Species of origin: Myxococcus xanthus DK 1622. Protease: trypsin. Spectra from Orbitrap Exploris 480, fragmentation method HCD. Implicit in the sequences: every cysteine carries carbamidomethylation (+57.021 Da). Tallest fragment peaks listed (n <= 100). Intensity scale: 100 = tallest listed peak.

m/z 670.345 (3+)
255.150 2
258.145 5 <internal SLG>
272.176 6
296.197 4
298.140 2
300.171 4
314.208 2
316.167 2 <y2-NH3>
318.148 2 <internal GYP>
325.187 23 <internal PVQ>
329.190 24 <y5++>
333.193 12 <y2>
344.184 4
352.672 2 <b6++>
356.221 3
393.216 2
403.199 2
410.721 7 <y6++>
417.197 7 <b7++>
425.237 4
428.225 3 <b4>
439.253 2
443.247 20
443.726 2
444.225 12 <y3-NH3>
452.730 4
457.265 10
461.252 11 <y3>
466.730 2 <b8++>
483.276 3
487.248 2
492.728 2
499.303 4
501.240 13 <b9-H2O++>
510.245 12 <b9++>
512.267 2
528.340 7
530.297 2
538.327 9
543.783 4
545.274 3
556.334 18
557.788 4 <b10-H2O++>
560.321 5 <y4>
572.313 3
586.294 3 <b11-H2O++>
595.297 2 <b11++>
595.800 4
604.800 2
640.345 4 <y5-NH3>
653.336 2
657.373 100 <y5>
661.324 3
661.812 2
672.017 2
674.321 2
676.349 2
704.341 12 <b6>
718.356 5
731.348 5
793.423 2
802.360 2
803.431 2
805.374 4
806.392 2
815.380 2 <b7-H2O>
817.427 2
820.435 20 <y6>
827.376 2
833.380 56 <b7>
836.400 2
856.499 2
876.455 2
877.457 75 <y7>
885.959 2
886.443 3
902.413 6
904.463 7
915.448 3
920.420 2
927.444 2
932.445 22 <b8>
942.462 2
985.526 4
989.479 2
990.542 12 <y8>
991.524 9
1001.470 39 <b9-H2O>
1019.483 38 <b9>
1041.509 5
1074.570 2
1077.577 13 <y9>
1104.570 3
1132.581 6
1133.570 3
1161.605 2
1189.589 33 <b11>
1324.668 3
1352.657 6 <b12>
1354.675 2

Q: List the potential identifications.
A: {"DGVRFEEVSLGYPVQWK": "near certain"}

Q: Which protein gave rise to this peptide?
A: Ser/Thr protein phosphatase family protein (MXAN_6105, Q1CZD3), residues 240 to 256.